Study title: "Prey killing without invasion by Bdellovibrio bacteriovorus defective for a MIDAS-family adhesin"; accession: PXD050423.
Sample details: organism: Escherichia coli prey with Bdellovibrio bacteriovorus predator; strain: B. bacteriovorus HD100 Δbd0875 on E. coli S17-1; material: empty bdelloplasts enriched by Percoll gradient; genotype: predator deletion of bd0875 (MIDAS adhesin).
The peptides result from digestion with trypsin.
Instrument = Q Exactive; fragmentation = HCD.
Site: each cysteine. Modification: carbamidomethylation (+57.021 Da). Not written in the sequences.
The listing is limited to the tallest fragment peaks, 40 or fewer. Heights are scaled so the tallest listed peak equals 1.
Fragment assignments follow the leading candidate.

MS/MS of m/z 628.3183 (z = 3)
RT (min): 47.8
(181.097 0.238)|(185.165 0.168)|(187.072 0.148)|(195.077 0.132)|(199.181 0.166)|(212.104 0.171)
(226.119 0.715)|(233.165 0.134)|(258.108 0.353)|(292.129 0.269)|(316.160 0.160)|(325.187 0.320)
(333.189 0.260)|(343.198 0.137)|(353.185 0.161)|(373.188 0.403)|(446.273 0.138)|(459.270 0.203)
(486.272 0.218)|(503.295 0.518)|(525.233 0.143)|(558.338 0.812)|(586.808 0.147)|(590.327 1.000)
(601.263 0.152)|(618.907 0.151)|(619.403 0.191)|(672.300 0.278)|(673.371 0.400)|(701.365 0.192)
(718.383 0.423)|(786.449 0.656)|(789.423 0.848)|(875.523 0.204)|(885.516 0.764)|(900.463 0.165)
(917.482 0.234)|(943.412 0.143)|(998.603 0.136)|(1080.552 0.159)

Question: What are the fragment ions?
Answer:
  333.19 y3 +TGR
  446.27 y4 +L
  503.30 y5 +G
  590.33 y6 +S
  718.38 y7 +Q
  789.42 y8 +A
  917.48 y9 +Q
  1080.55 y10 +Y
  316.16 y3-NH3
  486.27 y5-NH3
  701.37 y7-NH3
  900.46 y9-NH3
  525.23 b5-H2O
  672.30 b6-H2O
  373.19 internal PQF

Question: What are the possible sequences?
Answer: ETSPQFIYQAQSGLTGR
Confidence in the match: 99%

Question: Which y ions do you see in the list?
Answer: y3, y4, y5, y6, y7, y8, y9 and y10.